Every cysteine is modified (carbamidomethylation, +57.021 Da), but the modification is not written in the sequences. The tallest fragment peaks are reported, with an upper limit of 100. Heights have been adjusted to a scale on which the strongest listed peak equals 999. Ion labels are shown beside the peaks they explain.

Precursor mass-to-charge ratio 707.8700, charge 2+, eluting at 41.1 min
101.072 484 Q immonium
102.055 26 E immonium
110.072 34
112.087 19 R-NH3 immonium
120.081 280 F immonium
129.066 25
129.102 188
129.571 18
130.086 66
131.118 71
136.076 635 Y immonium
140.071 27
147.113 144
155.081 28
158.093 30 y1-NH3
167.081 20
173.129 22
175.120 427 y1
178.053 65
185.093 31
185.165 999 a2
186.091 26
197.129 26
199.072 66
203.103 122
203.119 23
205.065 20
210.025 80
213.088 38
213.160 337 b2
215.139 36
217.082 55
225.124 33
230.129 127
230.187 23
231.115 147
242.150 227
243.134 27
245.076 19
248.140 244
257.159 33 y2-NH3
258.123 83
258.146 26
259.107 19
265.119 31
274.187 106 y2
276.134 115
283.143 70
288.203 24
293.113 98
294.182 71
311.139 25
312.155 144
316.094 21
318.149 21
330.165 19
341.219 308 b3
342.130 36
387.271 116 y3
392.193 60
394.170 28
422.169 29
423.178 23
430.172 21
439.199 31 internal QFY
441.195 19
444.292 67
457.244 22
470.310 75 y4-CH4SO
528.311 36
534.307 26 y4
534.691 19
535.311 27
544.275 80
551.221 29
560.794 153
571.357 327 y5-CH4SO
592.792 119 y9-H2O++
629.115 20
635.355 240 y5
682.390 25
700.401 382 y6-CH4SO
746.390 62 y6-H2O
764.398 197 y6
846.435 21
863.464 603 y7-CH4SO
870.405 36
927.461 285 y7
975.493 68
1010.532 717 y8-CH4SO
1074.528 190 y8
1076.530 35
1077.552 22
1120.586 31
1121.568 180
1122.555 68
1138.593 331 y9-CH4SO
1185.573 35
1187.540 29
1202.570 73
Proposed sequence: VIQFYETM(+15.99)LVR (probable, 90%)
PTMs: oxidation on M8; Molecular formula: C65H103N15O18S; Calculated monoisotopic mass: 1413.7326 Da; Error: -5.1 ppm; Protein match: Dynein axonemal heavy chain 6 (DNAH6, Q9C0G6); Species: Homo sapiens; Order taken from the database: V1-I2

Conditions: The sample was obtained from Homo sapiens. Conditions of this sample: material: ejaculated spermatozoa. Proteins were subjected to digestion with trypsin. Peptides were fragmented with HCD.